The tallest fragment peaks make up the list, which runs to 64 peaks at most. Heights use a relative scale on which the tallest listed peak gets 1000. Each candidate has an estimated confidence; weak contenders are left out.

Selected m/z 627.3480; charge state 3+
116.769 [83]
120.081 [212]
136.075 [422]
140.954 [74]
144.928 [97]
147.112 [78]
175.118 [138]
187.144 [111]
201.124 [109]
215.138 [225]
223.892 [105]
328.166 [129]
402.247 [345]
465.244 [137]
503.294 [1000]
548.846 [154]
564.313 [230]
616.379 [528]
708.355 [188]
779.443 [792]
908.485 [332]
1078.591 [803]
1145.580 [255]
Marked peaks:
120.081	immonium F
136.075	immonium Y
175.118	y1
187.144	a2
215.138	b2
402.247	y3
503.294	y4
616.379	y5
779.443	y6
908.485	y7
1078.591	y9
Possible sequences:
#1 LTFLNNVGLEYLTLNR, probability 0.99
Chemical formula: C86H138N22O25
Share of listed intensity explained: 75%
Cleavages seen: 8 of 15
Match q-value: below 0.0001
Observed mass: 1879.022 Da
Stretches of unproven order: L1-T2, F3-V7, G8-L9, L14-N15

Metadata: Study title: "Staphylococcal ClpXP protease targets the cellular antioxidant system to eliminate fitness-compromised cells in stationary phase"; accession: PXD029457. This sample is of Staphylococcus aureus origin. Protease: trypsin. Instrument | Orbitrap Fusion Lumos.